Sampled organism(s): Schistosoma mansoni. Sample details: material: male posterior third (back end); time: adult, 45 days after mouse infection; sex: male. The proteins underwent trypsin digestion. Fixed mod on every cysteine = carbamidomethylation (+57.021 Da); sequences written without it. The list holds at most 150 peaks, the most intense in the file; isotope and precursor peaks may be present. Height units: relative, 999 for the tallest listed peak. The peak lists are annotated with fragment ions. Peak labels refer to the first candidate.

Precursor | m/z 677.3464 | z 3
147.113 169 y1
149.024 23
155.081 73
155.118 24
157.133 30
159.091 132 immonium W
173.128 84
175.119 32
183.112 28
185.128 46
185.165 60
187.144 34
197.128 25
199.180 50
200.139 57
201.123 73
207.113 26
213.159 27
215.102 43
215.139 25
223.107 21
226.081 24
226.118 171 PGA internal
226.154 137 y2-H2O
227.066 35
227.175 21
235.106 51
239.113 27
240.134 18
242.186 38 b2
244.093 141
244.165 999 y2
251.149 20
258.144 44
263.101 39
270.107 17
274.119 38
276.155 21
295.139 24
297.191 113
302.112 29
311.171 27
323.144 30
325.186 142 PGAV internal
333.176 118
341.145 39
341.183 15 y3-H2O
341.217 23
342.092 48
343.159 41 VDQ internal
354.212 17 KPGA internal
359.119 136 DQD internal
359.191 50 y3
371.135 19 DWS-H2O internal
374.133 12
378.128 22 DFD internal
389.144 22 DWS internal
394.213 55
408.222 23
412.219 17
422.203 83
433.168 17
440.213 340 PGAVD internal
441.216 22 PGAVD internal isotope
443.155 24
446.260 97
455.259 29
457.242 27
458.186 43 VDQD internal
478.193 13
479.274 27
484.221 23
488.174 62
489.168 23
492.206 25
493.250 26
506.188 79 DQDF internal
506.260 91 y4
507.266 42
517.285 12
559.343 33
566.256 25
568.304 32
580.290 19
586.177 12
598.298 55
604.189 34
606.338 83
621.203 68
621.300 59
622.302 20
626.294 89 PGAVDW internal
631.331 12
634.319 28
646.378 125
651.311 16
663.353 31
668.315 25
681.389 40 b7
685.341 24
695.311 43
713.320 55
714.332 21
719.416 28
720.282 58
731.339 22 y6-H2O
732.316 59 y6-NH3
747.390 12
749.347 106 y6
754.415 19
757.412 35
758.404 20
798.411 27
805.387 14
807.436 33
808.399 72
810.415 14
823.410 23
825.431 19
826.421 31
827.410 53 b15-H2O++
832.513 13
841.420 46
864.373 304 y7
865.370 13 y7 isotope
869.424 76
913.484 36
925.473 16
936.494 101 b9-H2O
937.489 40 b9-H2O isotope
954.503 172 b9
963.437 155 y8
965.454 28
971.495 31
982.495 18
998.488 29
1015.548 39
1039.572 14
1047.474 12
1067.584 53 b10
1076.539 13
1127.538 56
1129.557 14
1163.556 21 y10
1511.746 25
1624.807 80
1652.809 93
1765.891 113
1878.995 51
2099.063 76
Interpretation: IKPGAVDWSLVDQDFDPK [very strong, 99%]
PTMs: none
Elemental formula: C93H140N22O29
Share of listed intensity explained: 47%
Cleavages seen: 11 of 17
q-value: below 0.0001
Stretches of unproven order: I1-K2, P3-D7, Q13-D14
Apparently also in the isolation window: IAANHVLLNQHCSGHLIHTLESYQSLLGEK [z=5] - b2 at 185.128, y2 at 276.155, y3 at 333.176, y4 at 446.260, b5 at 507.266, y5 at 559.343, b6 at 606.338, y6 at 646.378, b7 at 719.416, b15 at 1652.809, b16 at 1765.891